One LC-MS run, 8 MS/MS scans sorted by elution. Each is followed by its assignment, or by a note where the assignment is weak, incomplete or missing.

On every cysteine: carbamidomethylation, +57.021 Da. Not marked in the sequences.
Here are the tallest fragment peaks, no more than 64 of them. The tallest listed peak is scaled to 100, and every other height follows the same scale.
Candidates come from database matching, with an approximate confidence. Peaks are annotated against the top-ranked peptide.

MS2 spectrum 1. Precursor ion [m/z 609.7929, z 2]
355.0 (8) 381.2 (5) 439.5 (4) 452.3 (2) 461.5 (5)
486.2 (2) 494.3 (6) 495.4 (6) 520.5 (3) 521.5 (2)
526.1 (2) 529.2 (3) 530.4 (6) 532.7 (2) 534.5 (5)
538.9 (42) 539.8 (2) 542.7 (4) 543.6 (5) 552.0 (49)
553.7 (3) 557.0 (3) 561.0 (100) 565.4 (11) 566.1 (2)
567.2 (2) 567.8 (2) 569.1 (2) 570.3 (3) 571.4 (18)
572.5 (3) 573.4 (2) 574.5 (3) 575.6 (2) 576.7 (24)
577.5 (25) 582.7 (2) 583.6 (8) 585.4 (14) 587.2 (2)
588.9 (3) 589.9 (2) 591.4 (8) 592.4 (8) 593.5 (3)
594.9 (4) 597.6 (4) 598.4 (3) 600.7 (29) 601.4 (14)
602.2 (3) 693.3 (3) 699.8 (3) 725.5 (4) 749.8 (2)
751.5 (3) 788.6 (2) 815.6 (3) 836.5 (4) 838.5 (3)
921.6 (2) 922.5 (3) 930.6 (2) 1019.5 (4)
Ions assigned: y3 = 381.2; y4 = 494.3; y6 = 751.5; y8 = 1019.5; b7 = 838.5; y8-H3PO4 = 921.6; y9-H2O 2+ = 565.4; prec-H3PO4 2+ = 561.0; prec-H2O 2+ = 600.7
Sequence: AQTS[Phospho]KELSFK
Confidence in the match: about even, 60%
Alternatives: AQT[Phospho]SKELSFK - less likely, 35%

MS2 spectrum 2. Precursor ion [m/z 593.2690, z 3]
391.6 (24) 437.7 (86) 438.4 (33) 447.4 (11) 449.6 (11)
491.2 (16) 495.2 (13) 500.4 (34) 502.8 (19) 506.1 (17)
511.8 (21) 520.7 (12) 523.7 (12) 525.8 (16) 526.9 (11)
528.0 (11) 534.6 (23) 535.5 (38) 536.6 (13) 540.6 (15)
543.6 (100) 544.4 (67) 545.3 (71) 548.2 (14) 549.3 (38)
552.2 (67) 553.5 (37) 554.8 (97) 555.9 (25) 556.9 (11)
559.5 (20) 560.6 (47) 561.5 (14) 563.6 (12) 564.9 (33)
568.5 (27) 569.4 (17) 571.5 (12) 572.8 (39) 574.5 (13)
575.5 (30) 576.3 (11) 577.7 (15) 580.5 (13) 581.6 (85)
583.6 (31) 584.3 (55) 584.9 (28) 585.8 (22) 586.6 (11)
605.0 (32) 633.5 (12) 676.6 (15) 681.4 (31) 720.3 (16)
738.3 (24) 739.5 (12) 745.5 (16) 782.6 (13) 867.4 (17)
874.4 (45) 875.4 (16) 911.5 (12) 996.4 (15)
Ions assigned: y4 = 495.2; y5 = 552.2; y6 = 681.4; y7 2+ = 391.6; y8 = 911.5; y9 2+ = 520.7; b6 = 738.3; b7 = 867.4; b8 = 996.4; b9 2+ = 549.3; b9-H3PO4 2+ = 500.4; b10-H3PO4 2+ = 564.9; prec-H3PO4 3+ = 560.6
Sequence: KLS[Phospho]ETVEETEGNSFK
Confidence in the match: more likely than not, 75%
Alternatives: KLSET[Phospho]VEETEGNSFK - less likely, 15%

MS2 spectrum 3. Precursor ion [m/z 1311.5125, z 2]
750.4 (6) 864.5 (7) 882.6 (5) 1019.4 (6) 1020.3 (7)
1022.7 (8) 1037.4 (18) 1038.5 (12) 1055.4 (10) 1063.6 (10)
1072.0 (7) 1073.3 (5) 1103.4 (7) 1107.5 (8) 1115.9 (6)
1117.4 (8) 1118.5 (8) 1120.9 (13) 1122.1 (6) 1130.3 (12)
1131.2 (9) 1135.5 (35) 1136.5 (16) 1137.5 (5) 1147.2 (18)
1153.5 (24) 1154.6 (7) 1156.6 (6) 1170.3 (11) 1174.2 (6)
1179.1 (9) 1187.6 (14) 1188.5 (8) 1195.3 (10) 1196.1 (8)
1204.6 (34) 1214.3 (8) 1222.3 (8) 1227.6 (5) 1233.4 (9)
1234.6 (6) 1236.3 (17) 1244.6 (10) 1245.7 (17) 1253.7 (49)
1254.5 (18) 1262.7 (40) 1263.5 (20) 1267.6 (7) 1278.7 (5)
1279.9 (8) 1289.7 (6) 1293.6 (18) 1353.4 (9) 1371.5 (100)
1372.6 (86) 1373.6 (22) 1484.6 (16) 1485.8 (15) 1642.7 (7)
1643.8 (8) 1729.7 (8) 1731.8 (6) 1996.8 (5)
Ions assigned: y10 = 1130.3; y11 = 1187.6; y13 = 1371.5; y14 = 1484.6; y16 = 1642.7; y17 = 1729.7; y22 2+ = 1204.6; b9 = 1037.4; b22 2+ = 1179.1; y13-H2O = 1353.4; y21-H3PO4 2+ = 1072.0; b9-H2O = 1019.4; b9-NH3 = 1020.3; b11-H3PO4 = 1153.5; b11-H2O = 1233.4; prec-H3PO4 2+ = 1262.7; b9 iso1 = 1038.5; y10 iso1 = 1131.2; b11-H3PO4 iso1 = 1154.6; y11 iso1 = 1188.5; y13 iso1 = 1372.6; y14 iso1 = 1485.8; y16 iso1 = 1643.8
Sequence: TLS[Phospho]QS[Phospho]SESGTLPSGPPGHTM[Oxidation]EVSC
Confidence in the match: less likely, 25%
Alternatives: TLS[Phospho]QSS[Phospho]ESGTLPSGPPGHTM[Oxidation]EVSC - less likely, 20%; TLSQS[Phospho]S[Phospho]ESGTLPSGPPGHTM[Oxidation]EVSC - less likely, 15%; T[Phospho]LSQS[Phospho]SESGTLPSGPPGHTM[Oxidation]EVSC - less likely, 10%

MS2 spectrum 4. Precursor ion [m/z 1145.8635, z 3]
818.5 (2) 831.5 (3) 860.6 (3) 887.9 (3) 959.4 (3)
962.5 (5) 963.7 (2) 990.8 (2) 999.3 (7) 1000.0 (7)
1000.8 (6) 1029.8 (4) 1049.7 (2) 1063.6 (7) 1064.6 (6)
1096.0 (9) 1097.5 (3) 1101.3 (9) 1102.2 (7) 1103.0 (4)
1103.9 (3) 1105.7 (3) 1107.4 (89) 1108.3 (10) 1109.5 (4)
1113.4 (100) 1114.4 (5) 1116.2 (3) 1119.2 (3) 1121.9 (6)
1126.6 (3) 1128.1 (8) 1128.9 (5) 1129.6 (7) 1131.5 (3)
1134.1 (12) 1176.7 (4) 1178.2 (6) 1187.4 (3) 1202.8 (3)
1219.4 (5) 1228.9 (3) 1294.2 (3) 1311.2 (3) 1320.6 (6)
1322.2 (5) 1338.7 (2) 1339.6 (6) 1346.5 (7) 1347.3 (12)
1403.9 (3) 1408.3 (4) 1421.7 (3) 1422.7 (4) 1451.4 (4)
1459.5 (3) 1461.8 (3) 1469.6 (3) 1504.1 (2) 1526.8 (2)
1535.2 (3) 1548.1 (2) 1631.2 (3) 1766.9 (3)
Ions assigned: y8 = 818.5; y10 = 962.5; y11 = 1063.6; y12 = 1176.7; y14 = 1320.6; y15 = 1421.7; b11 = 1219.4; b33 2+ = 1631.2; b27-H3PO4 2+ = 1311.2; prec-H3PO4 3+ = 1113.4; y11 iso1 = 1064.6
Sequence: ARS[Phospho]SFDSSTAENHSLSGSLTGSLTGSTLSSASPR
Confidence in the match: less likely, 30%
Alternatives: ARSS[Phospho]FDSSTAENHSLSGSLTGSLTGSTLSSASPR - less likely, 25%; ARSSFDSS[Phospho]TAENHSLSGSLTGSLTGSTLSSASPR - less likely, 10%; ARSSFDS[Phospho]STAENHSLSGSLTGSLTGSTLSSASPR - less likely, 5%

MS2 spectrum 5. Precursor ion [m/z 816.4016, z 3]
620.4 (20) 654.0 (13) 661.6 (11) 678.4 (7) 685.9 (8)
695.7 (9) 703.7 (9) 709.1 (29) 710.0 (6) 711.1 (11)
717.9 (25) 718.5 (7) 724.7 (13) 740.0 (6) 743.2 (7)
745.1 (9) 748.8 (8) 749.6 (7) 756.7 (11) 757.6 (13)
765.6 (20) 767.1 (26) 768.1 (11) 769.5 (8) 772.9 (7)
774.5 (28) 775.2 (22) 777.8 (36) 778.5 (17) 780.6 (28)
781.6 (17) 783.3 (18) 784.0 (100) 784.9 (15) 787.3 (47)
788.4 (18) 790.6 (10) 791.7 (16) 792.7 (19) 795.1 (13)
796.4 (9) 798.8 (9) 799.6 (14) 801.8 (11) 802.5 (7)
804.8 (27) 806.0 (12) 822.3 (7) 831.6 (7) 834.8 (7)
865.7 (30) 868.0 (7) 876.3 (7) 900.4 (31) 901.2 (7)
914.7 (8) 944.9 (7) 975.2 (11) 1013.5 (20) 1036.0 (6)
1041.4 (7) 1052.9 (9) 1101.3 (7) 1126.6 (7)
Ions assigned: y5 = 620.4; y6 = 787.3; y7 = 900.4; y8 = 1013.5; y9 = 1126.6; y11 2+ = 678.4; y13 2+ = 757.6; b12 2+ = 661.6; b13 2+ = 717.9; b14 2+ = 774.5; b16 2+ = 914.7; b16-H3PO4 2+ = 865.7; prec-H3PO4 3+ = 784.0; y6 iso1 = 788.4
Sequence: VENNHLVQSAQTLLLS[Phospho]PCTSR
Confidence in the match: highly likely, 90%

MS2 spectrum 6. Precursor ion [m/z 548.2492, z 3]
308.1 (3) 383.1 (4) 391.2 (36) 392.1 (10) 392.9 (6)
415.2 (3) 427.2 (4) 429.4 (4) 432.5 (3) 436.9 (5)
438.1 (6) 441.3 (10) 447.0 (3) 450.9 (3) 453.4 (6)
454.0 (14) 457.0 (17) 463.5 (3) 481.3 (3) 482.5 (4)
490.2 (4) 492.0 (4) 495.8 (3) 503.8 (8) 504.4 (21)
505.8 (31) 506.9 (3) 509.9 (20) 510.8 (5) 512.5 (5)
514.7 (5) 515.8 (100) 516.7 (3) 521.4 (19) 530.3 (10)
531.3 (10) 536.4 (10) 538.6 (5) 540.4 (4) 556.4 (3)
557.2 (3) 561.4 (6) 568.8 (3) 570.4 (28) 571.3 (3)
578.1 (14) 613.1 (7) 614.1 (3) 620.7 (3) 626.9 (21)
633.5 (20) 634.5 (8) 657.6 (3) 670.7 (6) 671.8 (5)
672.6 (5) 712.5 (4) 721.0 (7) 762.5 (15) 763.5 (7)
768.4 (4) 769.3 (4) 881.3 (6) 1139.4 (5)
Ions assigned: y3 = 391.2; y4 = 504.4; y5 = 633.5; y6 = 762.5; y11 2+ = 721.0; b6 = 768.4; b7 2+ = 441.3; b8 2+ = 505.8; b9 2+ = 570.4; b10 2+ = 626.9; b8-H3PO4 2+ = 457.0; b9-H3PO4 2+ = 521.4; b10-H3PO4 2+ = 578.1; prec-H3PO4 3+ = 515.8; y3 iso1 = 392.1; y5 iso1 = 634.5; y6 iso1 = 763.5
Sequence: SDLS[Phospho]RELEEISER
Confidence in the match: highly likely, 95%
Alternatives: S[Phospho]DLSRELEEISER - less likely, 5%

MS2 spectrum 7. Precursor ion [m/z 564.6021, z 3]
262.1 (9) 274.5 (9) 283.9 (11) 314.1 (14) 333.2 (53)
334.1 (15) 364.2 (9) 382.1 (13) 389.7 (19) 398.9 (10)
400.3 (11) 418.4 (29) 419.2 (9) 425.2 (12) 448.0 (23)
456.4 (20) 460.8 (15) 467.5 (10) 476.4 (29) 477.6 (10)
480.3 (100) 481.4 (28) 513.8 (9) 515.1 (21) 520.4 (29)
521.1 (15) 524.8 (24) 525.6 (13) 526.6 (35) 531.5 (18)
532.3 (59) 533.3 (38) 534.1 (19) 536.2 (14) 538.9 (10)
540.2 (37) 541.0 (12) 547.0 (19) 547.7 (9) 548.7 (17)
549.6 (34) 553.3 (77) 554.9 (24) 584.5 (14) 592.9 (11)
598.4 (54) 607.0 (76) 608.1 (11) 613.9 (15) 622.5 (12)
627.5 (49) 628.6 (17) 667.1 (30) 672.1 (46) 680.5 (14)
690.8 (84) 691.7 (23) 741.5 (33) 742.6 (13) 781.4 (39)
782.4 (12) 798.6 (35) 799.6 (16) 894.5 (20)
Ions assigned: y2 = 262.1; y3 = 333.2; y4 = 480.3; y5 = 627.5; y6 = 741.5; y7 = 798.6; y11 2+ = 598.4; b8 = 781.4; b9 = 894.5; b10 2+ = 476.4; b12 2+ = 607.0; b13 2+ = 680.5; b6-H2O = 536.2; b9-H3PO4 2+ = 398.9; y8 2+ or b6-H3PO4 = 456.4; b14-H3PO4 2+ or b7 = 667.1; prec-H3PO4 3+ = 532.3; y4 iso1 = 481.4; y5 iso1 = 628.6; y6 iso1 = 742.6; b8 iso1 = 782.4; y7 iso1 = 799.6
Sequence: GKGS[Phospho]SGLNLGNFFASR
Confidence in the match: more likely than not, 70%
Alternatives: GKGSS[Phospho]GLNLGNFFASR - less likely, 30%

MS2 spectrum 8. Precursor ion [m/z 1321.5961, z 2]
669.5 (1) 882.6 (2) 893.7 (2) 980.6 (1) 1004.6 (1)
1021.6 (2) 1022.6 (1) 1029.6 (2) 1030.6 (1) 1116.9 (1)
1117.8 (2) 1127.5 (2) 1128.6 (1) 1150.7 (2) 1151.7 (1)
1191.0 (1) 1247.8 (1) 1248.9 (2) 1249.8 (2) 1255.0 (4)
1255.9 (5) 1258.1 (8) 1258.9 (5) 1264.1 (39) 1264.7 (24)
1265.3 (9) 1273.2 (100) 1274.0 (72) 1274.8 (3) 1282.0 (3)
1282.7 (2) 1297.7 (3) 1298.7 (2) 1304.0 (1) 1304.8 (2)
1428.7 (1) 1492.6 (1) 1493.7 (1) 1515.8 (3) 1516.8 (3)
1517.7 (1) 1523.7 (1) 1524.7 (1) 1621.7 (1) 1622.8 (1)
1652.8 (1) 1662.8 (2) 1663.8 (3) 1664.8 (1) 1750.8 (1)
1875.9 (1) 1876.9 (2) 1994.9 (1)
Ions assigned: y8 = 1021.6; y10 = 1297.7; y12 = 1515.8; y13 = 1662.8; b10 = 1127.5; b13 = 1492.6; b14 = 1621.7; b9-H3PO4 = 882.6; b10-H3PO4 = 1029.6; b14-H3PO4 = 1523.7; y8 iso1 = 1022.6; b10-H3PO4 iso1 = 1030.6; b10 iso1 = 1128.6; y10 iso1 = 1298.7; b13 iso1 = 1493.7; y12 iso1 = 1516.8; b14-H3PO4 iso1 = 1524.7; b14 iso1 = 1622.8; y13 iso1 = 1663.8
Sequence: RIEGGSS[Phospho]NVFSMFEQTQIQEFK
Confidence in the match: about even, 50%
Alternatives: RIEGGS[Phospho]SNVFSMFEQTQIQEFK - about even, 40%

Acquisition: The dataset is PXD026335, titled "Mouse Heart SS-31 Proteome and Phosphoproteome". The sample comes from Mus musculus. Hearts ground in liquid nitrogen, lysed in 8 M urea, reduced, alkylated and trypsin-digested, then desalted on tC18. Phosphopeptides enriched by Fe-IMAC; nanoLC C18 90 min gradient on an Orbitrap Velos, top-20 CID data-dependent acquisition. Proteins were proteolysed with trypsin. The technique used to fragment the peptides was CID. Fragment m/z values are accurate only to about 0.5.